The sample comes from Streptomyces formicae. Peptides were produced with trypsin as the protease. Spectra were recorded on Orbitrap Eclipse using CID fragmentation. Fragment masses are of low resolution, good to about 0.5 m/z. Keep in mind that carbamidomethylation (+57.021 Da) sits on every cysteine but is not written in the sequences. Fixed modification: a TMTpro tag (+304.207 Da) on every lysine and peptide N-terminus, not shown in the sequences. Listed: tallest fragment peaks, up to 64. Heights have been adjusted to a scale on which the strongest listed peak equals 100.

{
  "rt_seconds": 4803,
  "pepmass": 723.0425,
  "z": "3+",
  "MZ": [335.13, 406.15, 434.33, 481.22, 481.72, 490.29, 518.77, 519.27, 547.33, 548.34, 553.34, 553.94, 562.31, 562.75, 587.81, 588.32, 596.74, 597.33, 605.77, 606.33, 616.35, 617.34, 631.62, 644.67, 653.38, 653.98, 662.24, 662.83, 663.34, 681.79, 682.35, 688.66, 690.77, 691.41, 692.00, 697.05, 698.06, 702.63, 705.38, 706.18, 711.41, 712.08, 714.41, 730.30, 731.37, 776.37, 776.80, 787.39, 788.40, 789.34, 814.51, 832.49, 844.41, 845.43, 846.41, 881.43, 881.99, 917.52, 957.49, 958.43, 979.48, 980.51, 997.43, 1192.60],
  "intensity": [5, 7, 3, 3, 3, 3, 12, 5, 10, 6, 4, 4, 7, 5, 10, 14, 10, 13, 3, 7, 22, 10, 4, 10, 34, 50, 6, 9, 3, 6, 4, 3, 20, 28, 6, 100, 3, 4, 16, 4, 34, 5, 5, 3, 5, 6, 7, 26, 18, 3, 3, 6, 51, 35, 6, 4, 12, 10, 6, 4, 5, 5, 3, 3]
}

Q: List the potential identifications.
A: ELPSTFGSSLGGNPLACR
Confidence in the match: high

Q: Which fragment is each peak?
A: 335.13: y2; 406.15: y3; 434.33: b1; 518.77: b7^2+; 547.33: b2; 596.74: b9-H2O^2+; 616.35: y5; 617.34: y5 M+1; 653.38: b10-H2O^2+; 662.83: b10^2+; 690.77: b11^2+; 730.30: y6; 731.37: b4; 776.37: b13^2+; 787.39: y7; 814.51: b5-H2O; 832.49: b5; 844.41: y8; 845.43: y8 M+1; 881.43: b15^2+; 957.49: y9; 958.43: y9 M+1; 979.48: b6; 1192.60: b9-H2O

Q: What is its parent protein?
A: Acetylornithine aminotransferase (KY5_0298c, A0A291Q1E7), residues 280 to 297.